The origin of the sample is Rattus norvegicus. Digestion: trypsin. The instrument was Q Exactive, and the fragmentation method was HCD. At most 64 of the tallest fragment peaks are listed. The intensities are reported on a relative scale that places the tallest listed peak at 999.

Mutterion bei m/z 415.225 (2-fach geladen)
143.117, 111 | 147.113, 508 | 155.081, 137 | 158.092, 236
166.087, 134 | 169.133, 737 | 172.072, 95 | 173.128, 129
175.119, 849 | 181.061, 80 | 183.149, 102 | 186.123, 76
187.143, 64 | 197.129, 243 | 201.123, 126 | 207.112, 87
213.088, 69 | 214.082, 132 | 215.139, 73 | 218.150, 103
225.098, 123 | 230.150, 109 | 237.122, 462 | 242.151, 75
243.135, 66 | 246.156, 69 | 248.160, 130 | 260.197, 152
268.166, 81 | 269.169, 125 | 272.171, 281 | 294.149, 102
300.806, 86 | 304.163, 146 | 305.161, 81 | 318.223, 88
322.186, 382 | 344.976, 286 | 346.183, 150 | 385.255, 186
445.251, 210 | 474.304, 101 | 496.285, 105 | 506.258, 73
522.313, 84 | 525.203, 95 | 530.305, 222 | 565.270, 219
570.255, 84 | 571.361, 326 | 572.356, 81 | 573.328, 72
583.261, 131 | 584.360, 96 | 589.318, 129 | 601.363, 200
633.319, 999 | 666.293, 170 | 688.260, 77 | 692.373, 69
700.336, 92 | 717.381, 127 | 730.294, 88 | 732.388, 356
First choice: PVSIEER, 85%
Calculated mass: 828.4341 Da; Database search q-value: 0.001; Stretches of unproven order: S3-E5
Fragment assignments:
158.092 y1-NH3
169.133 a2
175.119 y1
197.129 b2
304.163 y2
633.319 y5
732.388 y6